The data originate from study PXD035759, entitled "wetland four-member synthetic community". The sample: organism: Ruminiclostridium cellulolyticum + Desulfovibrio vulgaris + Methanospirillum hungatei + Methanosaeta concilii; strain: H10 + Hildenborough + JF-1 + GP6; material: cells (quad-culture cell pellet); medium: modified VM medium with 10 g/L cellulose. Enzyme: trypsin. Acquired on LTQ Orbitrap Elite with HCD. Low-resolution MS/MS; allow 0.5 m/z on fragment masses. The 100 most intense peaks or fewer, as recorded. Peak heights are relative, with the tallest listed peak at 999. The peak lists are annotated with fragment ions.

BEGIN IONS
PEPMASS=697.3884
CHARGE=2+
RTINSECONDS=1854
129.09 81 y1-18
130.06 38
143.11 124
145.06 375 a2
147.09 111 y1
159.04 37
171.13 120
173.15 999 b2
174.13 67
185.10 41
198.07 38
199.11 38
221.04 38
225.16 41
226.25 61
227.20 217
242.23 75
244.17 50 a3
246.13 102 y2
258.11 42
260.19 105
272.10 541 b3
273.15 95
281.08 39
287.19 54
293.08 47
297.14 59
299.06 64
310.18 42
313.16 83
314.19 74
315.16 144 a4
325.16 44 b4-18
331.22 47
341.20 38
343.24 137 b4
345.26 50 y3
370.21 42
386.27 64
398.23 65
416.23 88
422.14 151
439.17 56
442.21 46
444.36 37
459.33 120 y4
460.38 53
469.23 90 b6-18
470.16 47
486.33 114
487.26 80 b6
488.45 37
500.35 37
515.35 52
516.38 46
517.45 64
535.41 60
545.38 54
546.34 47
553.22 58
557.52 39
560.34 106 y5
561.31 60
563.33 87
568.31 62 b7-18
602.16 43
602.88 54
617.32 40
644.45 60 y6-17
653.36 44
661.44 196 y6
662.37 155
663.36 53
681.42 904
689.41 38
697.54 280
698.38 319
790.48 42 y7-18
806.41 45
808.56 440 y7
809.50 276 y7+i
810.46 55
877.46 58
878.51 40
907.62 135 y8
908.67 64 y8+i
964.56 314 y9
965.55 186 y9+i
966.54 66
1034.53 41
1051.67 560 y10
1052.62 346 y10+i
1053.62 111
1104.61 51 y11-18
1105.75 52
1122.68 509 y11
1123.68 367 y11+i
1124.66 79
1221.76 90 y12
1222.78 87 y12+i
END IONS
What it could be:
1. TAVASGVFTTNVVK | 0.99
Elemental formula: C62H104N16O20; Monoisotopic mass: 1392.7613 Da; Precursor error: +0.7 ppm; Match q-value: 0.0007; Protein's organism: Ruminiclostridium cellulolyticum; Precursor neutral mass: 1392.762 Da; Cleavage: one end was not made by the enzyme; Residues the ladder does not order: T1-A2